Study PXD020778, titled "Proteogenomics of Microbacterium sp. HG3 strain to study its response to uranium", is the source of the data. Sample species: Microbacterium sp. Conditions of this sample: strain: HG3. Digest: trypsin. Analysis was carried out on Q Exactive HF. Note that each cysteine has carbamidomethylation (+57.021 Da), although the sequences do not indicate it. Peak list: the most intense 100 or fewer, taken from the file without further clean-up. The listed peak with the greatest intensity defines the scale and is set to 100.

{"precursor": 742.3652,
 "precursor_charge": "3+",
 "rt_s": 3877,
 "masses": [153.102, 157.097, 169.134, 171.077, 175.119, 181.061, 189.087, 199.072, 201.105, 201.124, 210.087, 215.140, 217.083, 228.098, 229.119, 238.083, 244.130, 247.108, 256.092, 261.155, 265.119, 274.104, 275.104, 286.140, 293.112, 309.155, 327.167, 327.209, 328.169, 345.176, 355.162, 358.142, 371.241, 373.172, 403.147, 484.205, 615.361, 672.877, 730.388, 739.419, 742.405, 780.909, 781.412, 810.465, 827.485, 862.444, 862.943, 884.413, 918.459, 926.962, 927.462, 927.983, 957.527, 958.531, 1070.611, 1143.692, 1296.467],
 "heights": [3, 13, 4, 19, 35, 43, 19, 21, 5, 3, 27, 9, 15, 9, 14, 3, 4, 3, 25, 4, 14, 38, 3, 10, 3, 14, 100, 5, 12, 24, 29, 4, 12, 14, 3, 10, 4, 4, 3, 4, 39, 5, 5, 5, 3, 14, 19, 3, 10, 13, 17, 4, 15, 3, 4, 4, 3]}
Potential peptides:
  ESGVEYTDDAALFAATGRPVR, near certain, 99%
Modifications: none
Chemical formula: C96H149N27O34
Mass error: -1.0 ppm
Explained intensity: 58%
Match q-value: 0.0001
Residues whose order the peaks leave open: E1-S2, A10-F13, A14-R18, P19-V20
Peak assignments:
| m/z | ion |
|---|---|
| 175.119 | y1 +R |
| 371.241 | y3 +PV |
| 827.485 | y8 |
| 615.361 | y12++ |
| 672.877 | y13++ +D |
| 730.388 | y14++ +D |
| 780.909 | y15++ +T |
| 862.444 | y16++ +Y |
| 926.962 | y17++ +E |
| 217.083 | b2 +ES |
| 274.104 | b3 +G |
| 373.172 | b4 +V |
| 739.419 | y7-NH3 |
| 810.465 | y8-NH3 |
| 957.527 | y9-NH3 |
| 1070.611 | y10-NH3 |
| 918.459 | y17-NH3++ |
| 199.072 | b2-H2O |
| 256.092 | b3-H2O |
| 355.162 | b4-H2O |
| 484.205 | b5-H2O |
| 189.087 | a2 |
| 345.176 | a4 |
| 157.097 | int GV |
| 201.124 | int VE-CO |
| 229.119 | int VE |
| 244.130 | int SGV |
| 247.108 | int YT-H2O |
| 265.119 | int YT |
| 275.104 | int EY-H2O |
| 286.140 | int GVE |
| 293.112 | int EY |
| 403.147 | int TDDA |
| 781.412 | y15++ M+1 |
| 862.943 | y16++ M+1 |
| 927.462 | y17++ M+1 |
| 958.531 | y9-NH3 M+1 |